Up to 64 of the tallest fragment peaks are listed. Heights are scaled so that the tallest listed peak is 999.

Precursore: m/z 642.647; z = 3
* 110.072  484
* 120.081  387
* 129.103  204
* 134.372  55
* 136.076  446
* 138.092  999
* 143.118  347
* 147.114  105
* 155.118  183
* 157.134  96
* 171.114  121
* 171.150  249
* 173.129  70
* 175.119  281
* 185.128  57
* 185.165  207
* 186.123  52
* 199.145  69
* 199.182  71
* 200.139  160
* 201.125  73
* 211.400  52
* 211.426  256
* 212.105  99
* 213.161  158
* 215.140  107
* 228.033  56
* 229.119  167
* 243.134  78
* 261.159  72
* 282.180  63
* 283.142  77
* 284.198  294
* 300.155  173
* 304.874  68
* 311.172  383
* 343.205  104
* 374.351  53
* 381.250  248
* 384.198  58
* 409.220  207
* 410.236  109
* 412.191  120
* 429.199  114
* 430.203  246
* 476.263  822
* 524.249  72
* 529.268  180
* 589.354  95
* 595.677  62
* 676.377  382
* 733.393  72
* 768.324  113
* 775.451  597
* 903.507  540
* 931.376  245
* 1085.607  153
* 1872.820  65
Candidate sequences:
- GIILSGGPNSVYDEN[Deamidated]SFR (very likely)
Mods: deamidation on N15 | Theoretical neutral mass: 1924.9167 Da | Intensity explained: 23% | Protein match: GMP synthase [glutamine-hydrolyzing] (guaA, P29727) | Observed mass: 1924.919 Da | Stretches of unproven order: G1-I2, L4-V11, D13-E14, S16-F17
Peak assignments: imm(F) at 120.081, imm(Y) at 136.076, a_2 at 143.118, b_2 at 171.114, y_1 at 175.119, int. GGP at 212.105, b_3 at 284.198, y_3 at 409.220, y_4 at 524.249, y_6 at 768.324, y_7 at 931.376

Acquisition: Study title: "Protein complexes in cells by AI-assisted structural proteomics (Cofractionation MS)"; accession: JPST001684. Biological source: Bacillus subtilis subsp. subtilis str. 168. Experimental condition: strain: 168. Protein cleavage by trypsin. Acquired on Q Exactive.